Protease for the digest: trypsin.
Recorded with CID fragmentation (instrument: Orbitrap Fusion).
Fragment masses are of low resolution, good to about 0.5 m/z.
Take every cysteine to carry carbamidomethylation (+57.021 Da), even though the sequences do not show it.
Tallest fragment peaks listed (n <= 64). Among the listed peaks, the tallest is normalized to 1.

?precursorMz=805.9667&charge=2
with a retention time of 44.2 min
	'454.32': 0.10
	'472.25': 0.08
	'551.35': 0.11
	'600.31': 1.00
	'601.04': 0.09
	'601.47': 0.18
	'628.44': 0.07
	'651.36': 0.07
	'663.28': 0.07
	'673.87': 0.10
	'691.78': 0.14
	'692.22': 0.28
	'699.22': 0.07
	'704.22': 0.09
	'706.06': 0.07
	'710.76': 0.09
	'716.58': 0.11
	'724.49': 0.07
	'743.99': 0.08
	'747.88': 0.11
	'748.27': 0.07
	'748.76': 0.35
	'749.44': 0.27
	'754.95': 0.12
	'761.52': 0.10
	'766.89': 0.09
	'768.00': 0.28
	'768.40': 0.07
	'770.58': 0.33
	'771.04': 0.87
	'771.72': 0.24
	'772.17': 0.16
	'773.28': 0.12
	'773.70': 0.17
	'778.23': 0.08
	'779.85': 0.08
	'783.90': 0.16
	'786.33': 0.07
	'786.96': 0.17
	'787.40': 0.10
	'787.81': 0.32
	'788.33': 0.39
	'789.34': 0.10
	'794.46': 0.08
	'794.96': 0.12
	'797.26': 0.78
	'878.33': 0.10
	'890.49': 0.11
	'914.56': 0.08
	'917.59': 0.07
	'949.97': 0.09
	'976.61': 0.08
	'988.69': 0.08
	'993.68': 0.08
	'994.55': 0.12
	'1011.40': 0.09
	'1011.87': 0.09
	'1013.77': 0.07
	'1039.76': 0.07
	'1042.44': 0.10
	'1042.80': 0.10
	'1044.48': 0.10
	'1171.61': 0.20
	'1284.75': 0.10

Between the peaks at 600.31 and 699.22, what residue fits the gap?
Peak-to-peak difference 98.91; matches valine (V), residue mass 99.07.

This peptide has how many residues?
14 residues in total.

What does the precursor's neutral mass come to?
The expression (m/z − 1.00728) × 2 evaluates to 1609.919 Da.

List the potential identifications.
LNVLEQNTVPSLRK [0.99]

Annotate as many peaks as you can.
- 600.31: y5
- 699.22: y6
- 914.56: y8
- 1042.80: y9
- 1171.61: y10
- 1284.75: y11
- 749.44: y13²⁺
- 1011.40: b9
- 551.35: b5-H2O
- 794.46: b7-NH3
- 993.68: b9-H2O
- 994.55: b9-NH3
- 797.26: parent-H2O²⁺

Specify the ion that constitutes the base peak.
That's y5 at m/z 600.31, in other words the last 5 residues (PSLRK), charge 1+.

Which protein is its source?
(thale cress) hypothetical protein (AT9943_LOCUS22579, A0A7G2FHF4), residues 102 to 115; number of other genes with the same peptide: 3.

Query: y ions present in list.
y5, y6, y8, y9, y10, y11 and y13.

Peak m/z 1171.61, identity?
m/z: 1171.61 | Ion: y10 | Description: the last 10 residues (EQNTVPSLRK), charge 1+